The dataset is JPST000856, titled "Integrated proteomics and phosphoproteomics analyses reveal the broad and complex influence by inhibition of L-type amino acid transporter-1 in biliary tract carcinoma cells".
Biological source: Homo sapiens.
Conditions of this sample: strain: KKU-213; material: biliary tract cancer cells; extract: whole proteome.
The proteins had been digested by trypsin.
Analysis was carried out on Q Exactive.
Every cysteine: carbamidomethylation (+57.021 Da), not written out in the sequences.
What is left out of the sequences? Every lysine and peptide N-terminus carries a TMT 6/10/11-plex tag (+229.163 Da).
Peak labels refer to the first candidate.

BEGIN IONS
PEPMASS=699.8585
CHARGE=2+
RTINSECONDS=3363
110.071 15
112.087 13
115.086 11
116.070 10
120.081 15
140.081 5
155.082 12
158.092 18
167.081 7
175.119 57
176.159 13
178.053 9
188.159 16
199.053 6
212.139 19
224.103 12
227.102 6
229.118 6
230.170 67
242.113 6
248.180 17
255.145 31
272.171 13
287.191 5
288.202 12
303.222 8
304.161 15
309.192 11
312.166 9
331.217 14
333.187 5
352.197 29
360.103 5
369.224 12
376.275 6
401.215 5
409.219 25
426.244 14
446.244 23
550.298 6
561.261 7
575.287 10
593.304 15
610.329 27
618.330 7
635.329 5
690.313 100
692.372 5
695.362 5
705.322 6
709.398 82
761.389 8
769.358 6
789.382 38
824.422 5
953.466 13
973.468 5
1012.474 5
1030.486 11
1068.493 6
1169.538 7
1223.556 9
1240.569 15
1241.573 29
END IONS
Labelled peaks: 112.087: Imm-R-NH3, 155.082: internal GP, 158.092: y1-NH3, 175.119: y1, 224.103: internal PSG-H2O, 230.170: whole tag, 242.113: internal PSG, 255.145: y2-NH3, 272.171: y2, 303.222: a1, 331.217: b1, 352.197: y3-NH3, 360.103: internal DED, 369.224: y3, 409.219: y4-NH3, 426.244: y4, 446.244: b2, 575.287: b3, 593.304: y6-NH3, 610.329: y6, 690.313: b4, 692.372: y7-NH3, 709.398: y7, 761.389: a5, 789.382: b5, 824.422: y8, 953.466: y9, 973.468: b7, 1012.474: b8-H2O, 1030.486: b8, 1068.493: y10
Proposed sequence: TDEDVPSGPPR
Probability: 99%
Modifications: only the fixed ones | Calculated monoisotopic mass: 1397.6990 Da | Mass error: +2.5 ppm | Matched intensity: 68% | Bond coverage: 9 of 10 | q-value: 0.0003 | Protein: Receptor-type tyrosine-protein phosphatase F (PTPRF, P10586) | Taxon: Homo sapiens | Order not fixed by the main ion series: P6-S7